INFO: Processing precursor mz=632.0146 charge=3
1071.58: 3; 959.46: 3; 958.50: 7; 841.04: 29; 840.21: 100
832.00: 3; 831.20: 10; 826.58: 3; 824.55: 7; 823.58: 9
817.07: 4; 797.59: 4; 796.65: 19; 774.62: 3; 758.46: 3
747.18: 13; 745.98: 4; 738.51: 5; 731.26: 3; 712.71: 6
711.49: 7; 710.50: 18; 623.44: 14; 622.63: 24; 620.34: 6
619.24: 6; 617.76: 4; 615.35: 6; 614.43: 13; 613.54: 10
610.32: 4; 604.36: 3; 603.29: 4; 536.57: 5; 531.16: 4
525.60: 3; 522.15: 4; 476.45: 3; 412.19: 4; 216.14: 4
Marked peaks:
y4	476.45
y6 +SF	710.50
y7 +L	823.58
y13++	747.18
y14++ +V	796.65
y15++ +S	840.21
b2 +SK	216.14
b7	731.26
b9 +LN	958.50
b10 +I	1071.58
b10++	536.57
y15-H2O++	831.20
b8-H2O	826.58
y6 isotope	711.49
b9 isotope	959.46
Top hit: SKSVEEALNILSFSNKK - firm, 99%
Modified residues: none | Molecular formula: C83H140N22O28 | Explained intensity: 54% | Backbone bonds with an ion: 8 of 16 | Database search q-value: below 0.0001

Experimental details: Species in the dataset: Bathymodiolus thermophilus and Bathymodiolus azoricus. Experimental condition: material: gill tissue. Cleaved with trypsin. Fragment masses are of low resolution, good to about 0.5 m/z.